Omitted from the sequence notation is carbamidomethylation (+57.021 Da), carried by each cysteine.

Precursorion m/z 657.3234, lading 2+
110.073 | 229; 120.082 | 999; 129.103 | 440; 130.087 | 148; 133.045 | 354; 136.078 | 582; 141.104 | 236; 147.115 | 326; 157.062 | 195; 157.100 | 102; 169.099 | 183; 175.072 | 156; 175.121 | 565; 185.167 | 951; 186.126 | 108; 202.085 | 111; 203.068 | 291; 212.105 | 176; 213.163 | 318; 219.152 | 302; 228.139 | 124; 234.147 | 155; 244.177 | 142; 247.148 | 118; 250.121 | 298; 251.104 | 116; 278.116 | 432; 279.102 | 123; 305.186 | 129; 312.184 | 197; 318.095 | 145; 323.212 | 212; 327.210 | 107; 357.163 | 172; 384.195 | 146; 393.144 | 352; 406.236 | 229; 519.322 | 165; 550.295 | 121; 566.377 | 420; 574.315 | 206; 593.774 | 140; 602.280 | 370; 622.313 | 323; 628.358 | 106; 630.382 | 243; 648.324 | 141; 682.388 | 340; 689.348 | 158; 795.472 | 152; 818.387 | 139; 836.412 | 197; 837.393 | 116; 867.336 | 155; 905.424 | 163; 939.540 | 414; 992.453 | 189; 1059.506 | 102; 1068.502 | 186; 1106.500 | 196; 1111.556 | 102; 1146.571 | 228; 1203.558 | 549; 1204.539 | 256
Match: SDDSNLYLTASK
Est. probability: 0.99
Runners-up: -
Elemental formula: C55H88N14O23
Error: +13.4 ppm
Intensity explained: 21%
Cleavages seen: 9 of 11
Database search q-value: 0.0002
From protein: Ras-related protein Rab-34 (RAB34, Q9BZG1)
Position in protein: 241-252
Species: Homo sapiens
Neutral mass: 1312.632 Da
Order not fixed by the main ion series: S1-D2, S4-N5
Fragment ions:
129.103 y_1-18
130.087 y_1-17
136.078 imm(Y)
147.115 y_1
175.072 a_2
203.068 b_2
234.147 y_2
305.186 y_3
318.095 b_3
406.236 y_4
519.322 y_5
648.324 prec-18^2
682.388 y_6
795.472 y_7

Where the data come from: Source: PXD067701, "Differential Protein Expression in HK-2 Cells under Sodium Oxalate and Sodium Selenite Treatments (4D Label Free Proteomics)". Sample source (organism): Homo sapiens. The sample: strain: HK-2; material: cells. Proteolysis: trypsin. The peptide ions were fragmented by HCD; the mass spectrometer was Q Exactive.